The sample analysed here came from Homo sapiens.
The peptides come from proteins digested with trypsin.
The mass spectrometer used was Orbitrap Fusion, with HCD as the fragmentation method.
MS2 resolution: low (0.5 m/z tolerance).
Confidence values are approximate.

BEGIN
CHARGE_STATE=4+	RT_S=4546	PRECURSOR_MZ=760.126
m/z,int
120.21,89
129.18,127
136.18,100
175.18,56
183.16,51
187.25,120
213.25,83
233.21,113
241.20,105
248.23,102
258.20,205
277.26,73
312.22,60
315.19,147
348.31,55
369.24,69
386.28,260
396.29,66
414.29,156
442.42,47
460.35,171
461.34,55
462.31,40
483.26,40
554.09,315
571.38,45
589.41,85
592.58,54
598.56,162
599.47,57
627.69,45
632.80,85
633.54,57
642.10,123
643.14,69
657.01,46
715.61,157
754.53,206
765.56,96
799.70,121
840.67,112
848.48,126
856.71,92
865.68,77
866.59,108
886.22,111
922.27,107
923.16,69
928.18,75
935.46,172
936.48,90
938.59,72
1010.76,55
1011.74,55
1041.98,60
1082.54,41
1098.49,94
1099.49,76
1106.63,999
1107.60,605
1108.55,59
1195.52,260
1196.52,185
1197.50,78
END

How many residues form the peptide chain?
Residue count: 27.

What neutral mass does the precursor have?
Neutral mass = 4 × (m/z − 1.00728) = 3036.475 Da.

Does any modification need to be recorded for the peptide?
No, there is none to report.

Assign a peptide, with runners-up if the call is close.
VLHDSSKDSITVFVSNLPYSMQEPDTK, 0.99

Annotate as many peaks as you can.
248.23 [y_2], 460.35 [y_4], 589.41 [y_5], 848.48 [y_7], 935.46 [y_8], 1098.49 [y_9], 1195.52 [y_10], 598.56 [y_10++], 928.18 [y_16++], 213.25 [b_2], 233.21 [b_4++], 1082.54 [b_10], 592.58 [b_11++], 642.10 [b_12++], 715.61 [b_13++], 865.68 [b_16++], 922.27 [b_17++], 129.18 [y_1-H2O], 571.38 [y_5-H2O], 799.70 [b_15-H2O++], 856.71 [b_16-H2O++], 120.21 [immonium F], 136.18 [immonium Y], 461.34 [y_4 iso1], 936.48 [y_8 iso1], 1099.49 [y_9 iso1], 1196.52 [y_10 iso1]

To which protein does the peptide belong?
Spliceosome associated factor 3, U4/U6 recycling protein (SART3, Q15020), residues 695 to 721.

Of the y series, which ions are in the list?
y2, y4, y5, y7, y8, y9, y10 and y16.

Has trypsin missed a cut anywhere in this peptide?
Number missed: 1, directly after K7.

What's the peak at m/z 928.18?
It is y_16++ at m/z 928.18: the last 16 residues (VFVSNLPYSMQEPDTK), charge 2+.